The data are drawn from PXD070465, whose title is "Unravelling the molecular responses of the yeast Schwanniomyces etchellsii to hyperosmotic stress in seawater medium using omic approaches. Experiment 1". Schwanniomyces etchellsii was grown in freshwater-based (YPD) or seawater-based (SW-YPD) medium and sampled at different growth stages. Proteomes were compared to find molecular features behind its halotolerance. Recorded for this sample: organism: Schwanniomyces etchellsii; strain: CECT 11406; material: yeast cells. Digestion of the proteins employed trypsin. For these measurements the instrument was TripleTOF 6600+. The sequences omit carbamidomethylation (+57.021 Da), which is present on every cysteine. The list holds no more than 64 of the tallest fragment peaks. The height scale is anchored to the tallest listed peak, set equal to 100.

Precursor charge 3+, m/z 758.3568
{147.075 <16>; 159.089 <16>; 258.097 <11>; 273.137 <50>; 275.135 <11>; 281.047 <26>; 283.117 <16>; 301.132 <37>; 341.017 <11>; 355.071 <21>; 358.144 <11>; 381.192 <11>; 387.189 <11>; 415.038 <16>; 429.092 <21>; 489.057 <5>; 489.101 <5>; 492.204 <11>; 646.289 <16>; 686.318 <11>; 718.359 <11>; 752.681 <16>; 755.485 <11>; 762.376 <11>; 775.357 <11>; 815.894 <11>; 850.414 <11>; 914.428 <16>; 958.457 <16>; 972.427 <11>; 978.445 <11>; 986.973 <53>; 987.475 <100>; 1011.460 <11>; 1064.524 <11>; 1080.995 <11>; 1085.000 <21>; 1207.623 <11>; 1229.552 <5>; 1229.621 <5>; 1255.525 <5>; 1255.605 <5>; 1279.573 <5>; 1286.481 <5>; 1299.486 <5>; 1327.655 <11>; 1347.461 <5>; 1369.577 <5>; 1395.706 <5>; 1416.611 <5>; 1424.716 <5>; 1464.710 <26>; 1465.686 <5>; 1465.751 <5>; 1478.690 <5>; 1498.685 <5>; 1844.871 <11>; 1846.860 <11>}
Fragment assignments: 147.08 -> y1, 159.09 -> W immonium, 273.14 -> a2, 275.14 -> y2, 283.12 -> b2-H2O, 301.13 -> b2, 358.14 -> b3, 492.20 -> y4-NH3, 646.29 -> y5, 752.68 -> prec-NH3³⁺, 914.43 -> y15-NH3²⁺, 958.46 -> y16²⁺, 978.45 -> y17-NH3²⁺, 986.97 -> y17²⁺, 987.48 -> y17²⁺ M+1, 1255.53 -> b11-NH3, 1844.87 -> y15
What it could be:
* NWGADSEERNILLEHFSQQ - 90%
Mods: none; Formula: C98H145N29O34; Bonds covered: 6 of 18; Neutral mass: 2272.049 Da; Stretches of unproven order: N1-W2, D5-E14, H15-S17